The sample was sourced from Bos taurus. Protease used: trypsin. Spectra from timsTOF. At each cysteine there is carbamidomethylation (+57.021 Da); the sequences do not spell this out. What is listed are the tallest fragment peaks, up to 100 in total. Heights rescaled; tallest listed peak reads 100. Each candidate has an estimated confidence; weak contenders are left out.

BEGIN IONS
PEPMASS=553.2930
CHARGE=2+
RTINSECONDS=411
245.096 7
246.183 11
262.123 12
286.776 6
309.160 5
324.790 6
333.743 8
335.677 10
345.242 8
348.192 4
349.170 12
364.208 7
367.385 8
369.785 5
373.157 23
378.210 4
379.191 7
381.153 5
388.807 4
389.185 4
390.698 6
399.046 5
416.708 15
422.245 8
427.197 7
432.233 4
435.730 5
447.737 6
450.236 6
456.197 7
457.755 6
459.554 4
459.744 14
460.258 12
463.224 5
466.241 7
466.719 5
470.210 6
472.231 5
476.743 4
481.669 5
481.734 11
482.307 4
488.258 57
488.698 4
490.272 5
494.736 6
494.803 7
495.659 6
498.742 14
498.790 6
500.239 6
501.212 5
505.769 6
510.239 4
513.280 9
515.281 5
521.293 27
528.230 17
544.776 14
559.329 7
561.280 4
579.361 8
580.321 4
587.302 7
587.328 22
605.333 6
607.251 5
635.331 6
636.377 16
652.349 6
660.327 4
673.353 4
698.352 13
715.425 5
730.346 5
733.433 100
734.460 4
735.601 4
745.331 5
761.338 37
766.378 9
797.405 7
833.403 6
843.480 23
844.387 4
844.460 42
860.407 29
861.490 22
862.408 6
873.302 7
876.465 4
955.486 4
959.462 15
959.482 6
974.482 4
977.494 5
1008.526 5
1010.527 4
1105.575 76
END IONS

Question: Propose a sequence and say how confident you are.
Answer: PM(ox)QPGPHVVK
Match confidence: 0.99
Not ruled out: -

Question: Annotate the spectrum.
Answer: b2+ 245.096 | y2+ 246.183 | b3+ 373.157 | b4+ 470.210 | y4+ 482.307 | internal PGPHV 488.258 | p-CH4SO++ 521.293 | p-NH3++ 544.776 | y5+ 579.361 | internal PGPHVV 587.328 | b6-NH3+ 607.251 | y6+ 636.377 | y7+ 733.433 | b7+ 761.338 | y8-NH3+ 844.460 | b8+ 860.407 | y8+ 861.490 | b9+ 959.482 | y9+ 1008.526 | p+ 1105.575

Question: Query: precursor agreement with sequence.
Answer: By calculation the m/z is 553.2948, which means an error of -3.2 ppm.

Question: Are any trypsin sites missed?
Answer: It has none.

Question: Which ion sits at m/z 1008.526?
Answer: The ion at m/z 1008.526 is y9+, corresponding to the last 9 residues (MQPGPHVVK), charge 1+.

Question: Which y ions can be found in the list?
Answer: y2, y4, y5, y6, y7, y8 and y9.